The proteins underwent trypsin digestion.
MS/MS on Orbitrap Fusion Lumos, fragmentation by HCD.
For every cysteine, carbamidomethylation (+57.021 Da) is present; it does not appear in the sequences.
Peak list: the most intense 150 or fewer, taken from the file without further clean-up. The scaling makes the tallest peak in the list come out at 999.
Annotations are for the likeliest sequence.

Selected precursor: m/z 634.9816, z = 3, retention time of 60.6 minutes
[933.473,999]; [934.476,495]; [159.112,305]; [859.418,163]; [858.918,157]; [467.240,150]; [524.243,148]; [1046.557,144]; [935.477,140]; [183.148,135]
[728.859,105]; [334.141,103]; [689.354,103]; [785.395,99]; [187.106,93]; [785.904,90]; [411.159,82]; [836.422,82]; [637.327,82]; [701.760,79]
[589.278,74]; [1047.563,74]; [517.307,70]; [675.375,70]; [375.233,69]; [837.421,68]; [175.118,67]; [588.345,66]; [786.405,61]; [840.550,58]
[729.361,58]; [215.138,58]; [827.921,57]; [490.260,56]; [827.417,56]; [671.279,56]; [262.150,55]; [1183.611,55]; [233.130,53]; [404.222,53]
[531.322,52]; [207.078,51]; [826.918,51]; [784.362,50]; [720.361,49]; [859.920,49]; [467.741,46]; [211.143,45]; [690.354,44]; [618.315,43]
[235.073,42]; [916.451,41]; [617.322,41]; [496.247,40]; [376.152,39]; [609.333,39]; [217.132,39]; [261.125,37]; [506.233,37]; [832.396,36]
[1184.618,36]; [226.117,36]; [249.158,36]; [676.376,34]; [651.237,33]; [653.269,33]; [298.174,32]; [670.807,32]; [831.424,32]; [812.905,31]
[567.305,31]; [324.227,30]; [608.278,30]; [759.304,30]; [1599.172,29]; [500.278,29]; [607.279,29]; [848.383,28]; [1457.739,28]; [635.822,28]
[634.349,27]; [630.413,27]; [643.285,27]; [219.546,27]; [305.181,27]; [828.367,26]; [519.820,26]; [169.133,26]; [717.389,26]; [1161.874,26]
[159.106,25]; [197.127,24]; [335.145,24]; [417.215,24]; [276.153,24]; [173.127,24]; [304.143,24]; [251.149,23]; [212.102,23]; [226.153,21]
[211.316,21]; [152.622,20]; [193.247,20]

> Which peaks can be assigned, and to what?
y1 +R (175.118); y2 +S (262.150); y3 +I (375.233); y4 +N(deam) (490.260); y5 +Q (618.315); y6 +A (689.354); y7 +F (836.422); y8 +P (933.473); y8++ (467.240); y9 +L (1046.557); y10 +H (1183.611); y13++ +DAS (728.859); y14++ +I (785.395); y15++ +M(ox) (858.918); b2 +SV (187.106); b3 +M(ox) (334.141); y8-NH3 (916.451); y15-CH4SO++ (826.918); a2 (159.112); int(LP-CO) (183.148); int(LP) (211.143); int(M(ox)I-CO) (233.130); int(HL) (251.149); int(M(ox)I) (261.125); int(M(ox)ID) (376.152); int(DASH) (411.159); b3 iso1 (335.145); y8++ iso1 (467.741); y6 iso1 (690.354); y13++ iso1 (729.361); y14++ iso1 (785.904); y14++ iso2 (786.405); y15-CH4SO++ iso1 (827.417); y15-CH4SO++ iso2 (827.921); y7 iso1 (837.421); y15++ iso1 (859.418); y15++ iso2 (859.920); y8 iso1 (934.476); y8 iso2 (935.477); y9 iso1 (1047.563); y10 iso1 (1184.618)

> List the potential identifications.
1) SVM(ox)IDASHLPFAQN(deam)ISR	95%